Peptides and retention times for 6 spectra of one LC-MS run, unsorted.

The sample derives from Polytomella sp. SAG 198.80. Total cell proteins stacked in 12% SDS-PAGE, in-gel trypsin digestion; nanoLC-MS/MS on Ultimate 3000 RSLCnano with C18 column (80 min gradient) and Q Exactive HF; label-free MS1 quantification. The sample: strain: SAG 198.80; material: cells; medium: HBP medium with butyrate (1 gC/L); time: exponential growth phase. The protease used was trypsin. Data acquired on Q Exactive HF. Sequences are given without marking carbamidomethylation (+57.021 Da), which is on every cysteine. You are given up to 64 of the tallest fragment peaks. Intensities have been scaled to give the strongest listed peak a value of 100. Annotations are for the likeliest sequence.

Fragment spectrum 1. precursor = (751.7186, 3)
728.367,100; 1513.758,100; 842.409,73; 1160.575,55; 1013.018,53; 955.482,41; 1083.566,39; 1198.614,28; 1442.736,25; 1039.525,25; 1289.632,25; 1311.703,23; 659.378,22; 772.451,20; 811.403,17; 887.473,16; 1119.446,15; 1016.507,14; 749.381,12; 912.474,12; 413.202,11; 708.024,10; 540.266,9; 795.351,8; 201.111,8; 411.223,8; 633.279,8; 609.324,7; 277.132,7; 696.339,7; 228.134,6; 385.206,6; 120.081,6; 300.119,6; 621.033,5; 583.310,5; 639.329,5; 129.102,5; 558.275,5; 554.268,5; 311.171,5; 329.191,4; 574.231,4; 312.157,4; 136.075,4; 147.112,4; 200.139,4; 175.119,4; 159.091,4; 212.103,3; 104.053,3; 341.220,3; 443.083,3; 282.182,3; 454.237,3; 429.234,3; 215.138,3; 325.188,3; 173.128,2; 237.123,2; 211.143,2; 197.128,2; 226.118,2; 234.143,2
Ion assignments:
175.119 y1
329.191 y3
728.367 y7
842.409 y8
955.482 y9
1198.614 y11
1311.703 y12
1442.736 y13
1513.758 y14
1013.018 y19²⁺
811.403 b8
413.202 y8-NH3²⁺
912.474 y17-NH3²⁺
200.139 internal LN-CO
212.103 internal NP
228.134 internal LN
300.119 internal PSD
325.188 internal LNP
583.310 internal PSDLVA
609.324 internal PPSDLV
104.053 M immonium
Top candidate: MPPSDLVAMIDKLNPSNTPGR [almost certain]
Elution time: 51.6 minutes

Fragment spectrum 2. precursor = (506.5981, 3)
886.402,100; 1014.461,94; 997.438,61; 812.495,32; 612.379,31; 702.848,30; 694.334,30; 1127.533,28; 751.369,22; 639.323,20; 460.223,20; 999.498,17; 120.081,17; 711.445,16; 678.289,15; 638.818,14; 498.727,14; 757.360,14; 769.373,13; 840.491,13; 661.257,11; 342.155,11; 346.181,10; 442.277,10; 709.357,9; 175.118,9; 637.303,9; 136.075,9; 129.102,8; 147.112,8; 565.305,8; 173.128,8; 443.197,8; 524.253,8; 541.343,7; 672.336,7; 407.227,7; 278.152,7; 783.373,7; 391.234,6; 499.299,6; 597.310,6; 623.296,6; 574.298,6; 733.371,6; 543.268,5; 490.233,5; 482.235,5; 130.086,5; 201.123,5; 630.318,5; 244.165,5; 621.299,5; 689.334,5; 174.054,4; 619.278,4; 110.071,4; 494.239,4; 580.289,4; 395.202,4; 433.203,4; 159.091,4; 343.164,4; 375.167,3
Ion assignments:
147.112 y1
278.152 y2
391.234 y3
637.303 y5
574.298 y10²⁺
638.818 y11²⁺
702.848 y12²⁺
1127.533 b10
129.102 y1-H2O
130.086 y1-NH3
694.334 y12-NH3²⁺
751.369 b7-NH3
639.323 y11²⁺ iso1
Top candidate: IQEGRPSIMDLMK [almost certain]
Elution time: 32.0 minutes

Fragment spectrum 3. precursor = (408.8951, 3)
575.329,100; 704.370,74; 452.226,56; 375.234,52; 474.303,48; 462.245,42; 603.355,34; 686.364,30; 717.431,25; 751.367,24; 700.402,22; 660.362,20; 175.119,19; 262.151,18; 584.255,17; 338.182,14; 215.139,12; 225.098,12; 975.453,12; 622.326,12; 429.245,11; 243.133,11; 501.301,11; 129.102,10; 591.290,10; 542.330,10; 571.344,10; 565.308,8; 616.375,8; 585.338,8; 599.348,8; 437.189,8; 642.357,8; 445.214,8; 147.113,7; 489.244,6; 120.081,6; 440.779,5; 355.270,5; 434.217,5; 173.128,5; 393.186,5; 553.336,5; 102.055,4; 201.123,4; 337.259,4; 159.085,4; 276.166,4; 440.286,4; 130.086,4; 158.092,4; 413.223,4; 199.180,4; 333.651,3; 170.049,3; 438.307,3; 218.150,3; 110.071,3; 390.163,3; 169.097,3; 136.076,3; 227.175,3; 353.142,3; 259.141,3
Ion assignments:
175.119 y1
262.151 y2
375.234 y3
474.303 y4
660.362 y6
225.098 b2
338.182 b3
452.226 b4
565.308 b5
622.326 b6
751.367 b7
158.092 y1-NH3
585.338 y5-H2O
642.357 y6-H2O
434.217 b4-H2O
102.055 E immonium
110.071 H immonium
Top candidate: SHLNLGEVLSR [almost certain]
Elution time: 24.2 minutes

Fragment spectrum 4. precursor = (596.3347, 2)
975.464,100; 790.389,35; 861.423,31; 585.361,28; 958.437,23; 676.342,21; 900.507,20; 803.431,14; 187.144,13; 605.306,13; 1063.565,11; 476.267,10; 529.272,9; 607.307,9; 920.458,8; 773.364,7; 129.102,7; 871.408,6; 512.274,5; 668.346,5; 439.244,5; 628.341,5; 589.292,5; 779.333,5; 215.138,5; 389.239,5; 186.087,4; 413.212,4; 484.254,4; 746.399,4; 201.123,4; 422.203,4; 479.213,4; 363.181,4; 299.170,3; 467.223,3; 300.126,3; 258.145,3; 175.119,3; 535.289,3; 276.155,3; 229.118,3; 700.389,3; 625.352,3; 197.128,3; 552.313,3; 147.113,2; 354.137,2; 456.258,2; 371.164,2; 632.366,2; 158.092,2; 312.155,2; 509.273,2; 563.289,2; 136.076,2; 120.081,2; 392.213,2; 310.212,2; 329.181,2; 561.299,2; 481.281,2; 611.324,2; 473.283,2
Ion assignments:
147.113 y1
276.155 y2
389.239 y3
585.361 y5
700.389 y6
900.507 y8
1063.565 y9
607.307 b5
803.431 b7
129.102 y1-H2O
258.145 y2-H2O
589.292 b5-H2O
310.212 internal PVI
312.155 internal DPV
479.213 internal YSLD
136.076 Y immonium
Top candidate: KYSLDPVIEK [almost certain]
Elution time: 17.1 minutes

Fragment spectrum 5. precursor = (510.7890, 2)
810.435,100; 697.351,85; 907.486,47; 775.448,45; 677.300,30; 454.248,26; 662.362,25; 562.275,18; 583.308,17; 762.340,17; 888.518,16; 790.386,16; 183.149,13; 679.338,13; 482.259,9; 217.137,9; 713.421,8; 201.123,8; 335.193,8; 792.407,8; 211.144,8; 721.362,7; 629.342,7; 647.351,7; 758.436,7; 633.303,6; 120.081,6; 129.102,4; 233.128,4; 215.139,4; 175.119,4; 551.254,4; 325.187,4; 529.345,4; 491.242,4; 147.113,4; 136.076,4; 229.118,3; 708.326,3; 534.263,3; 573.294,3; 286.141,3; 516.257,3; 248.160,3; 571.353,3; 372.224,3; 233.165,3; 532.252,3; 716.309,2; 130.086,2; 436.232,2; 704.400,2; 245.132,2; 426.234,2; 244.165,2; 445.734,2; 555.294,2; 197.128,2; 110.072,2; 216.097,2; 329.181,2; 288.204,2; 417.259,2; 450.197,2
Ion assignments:
147.113 y1
248.160 y2
335.193 y3
482.259 y4
583.308 y5
697.351 y6
810.435 y7
907.486 y8
454.248 y8²⁺
211.144 b2
129.102 y1-H2O
130.086 y1-NH3
679.338 y6-H2O
445.734 y8-NH3²⁺
183.149 a2
216.097 internal NT
325.187 internal PLN
329.181 internal LNT
426.234 internal PLNT
450.197 internal NTFS
120.081 F immonium
Top candidate: LPLNTFSTK [almost certain]
Elution time: 22.1 minutes

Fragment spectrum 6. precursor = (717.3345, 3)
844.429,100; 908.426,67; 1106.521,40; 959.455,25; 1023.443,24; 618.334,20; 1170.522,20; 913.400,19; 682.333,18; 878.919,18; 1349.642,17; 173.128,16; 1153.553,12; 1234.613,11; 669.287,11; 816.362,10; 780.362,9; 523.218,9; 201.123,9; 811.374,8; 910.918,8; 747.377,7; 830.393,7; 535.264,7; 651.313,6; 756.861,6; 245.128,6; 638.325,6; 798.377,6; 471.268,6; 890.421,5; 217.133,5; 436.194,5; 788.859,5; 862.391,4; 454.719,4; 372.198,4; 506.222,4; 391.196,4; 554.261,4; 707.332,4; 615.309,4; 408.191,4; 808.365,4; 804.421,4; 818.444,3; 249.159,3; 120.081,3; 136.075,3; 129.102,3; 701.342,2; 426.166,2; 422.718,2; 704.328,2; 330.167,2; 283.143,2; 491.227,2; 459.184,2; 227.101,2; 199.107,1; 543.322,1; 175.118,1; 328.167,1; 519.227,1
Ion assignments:
175.118 y1
436.194 y3
535.264 y4
682.333 y5
811.374 y6
908.426 y7
454.719 y7²⁺
1170.522 y9
707.332 y11²⁺
788.859 y12²⁺
862.391 y13²⁺
910.918 y14²⁺
201.123 b2
330.167 b3
808.365 b13²⁺
372.198 y3-CH4SO
471.268 y4-CH4SO
618.334 y5-CH4SO
747.377 y6-CH4SO
844.429 y7-CH4SO
890.421 y7-H2O
422.718 y7-CH4SO²⁺
959.455 y8-CH4SO
1106.521 y9-CH4SO
1234.613 y10-CH4SO
1349.642 y11-CH4SO
756.861 y12-CH4SO²⁺
830.393 y13-CH4SO²⁺
878.919 y14-CH4SO²⁺
173.128 a2
391.196 internal DKF
408.191 internal PFY
426.166 internal FYD
506.222 internal DKFD
523.218 internal PFYD
554.261 internal FYDK
651.313 internal PFYDK
798.377 internal PFYDKF
120.081 F immonium
136.075 Y immonium
Top candidate: SLEPFYDKFDPEFVNM(+15.99)R [almost certain]
Elution time: 42.1 minutes